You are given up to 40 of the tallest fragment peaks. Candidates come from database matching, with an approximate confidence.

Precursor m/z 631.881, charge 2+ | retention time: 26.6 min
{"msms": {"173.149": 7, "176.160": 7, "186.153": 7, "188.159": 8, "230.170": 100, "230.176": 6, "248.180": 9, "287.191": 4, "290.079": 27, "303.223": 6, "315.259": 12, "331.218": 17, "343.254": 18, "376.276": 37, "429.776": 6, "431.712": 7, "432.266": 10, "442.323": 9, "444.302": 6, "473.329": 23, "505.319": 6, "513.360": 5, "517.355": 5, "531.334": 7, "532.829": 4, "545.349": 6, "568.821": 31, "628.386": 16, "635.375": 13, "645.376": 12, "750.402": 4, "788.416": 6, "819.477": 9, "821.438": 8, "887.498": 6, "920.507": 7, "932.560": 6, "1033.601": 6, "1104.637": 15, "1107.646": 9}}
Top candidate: [+229.1629]-LVADC[+57.0215]VK[+229.1629]
Estimated probability: 99%
Monoisotopic mass: 1261.7470 Da | Cleavages seen: 6 of 6 | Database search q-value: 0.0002 | From protein: RAF proto-oncogene serine/threonine-protein kinase (Raf1, P11345) | Residues: 584-590 | Taxon: Rattus norvegicus | Precursor neutral mass: 1261.747 Da | Order taken from the database: none
Annotation:
  230.17 whole tag
  315.26 a1+
  343.25 b1+
  376.28 y1+
  442.32 b2+
  513.36 b3+
  628.39 b4+
  635.38 y3+
  750.40 y4+
  788.42 b5+
  821.44 y5+
  920.51 y6+
Likely co-fragmented peptide: [+229.1629]-TLSNLEK[+229.1629] (2+), giving b2+ 444.30, y2+ 505.32, b3+ 531.33, b4+ 645.38, y5+ 819.48, b6+ 887.50, y6+ 932.56

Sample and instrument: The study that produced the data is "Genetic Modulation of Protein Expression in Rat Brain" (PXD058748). The sample originates from Rattus norvegicus. Conditions of this sample: material: whole brain. Peptides were generated by digestion with trypsin. How were the spectra acquired? On Orbitrap Fusion, using HCD.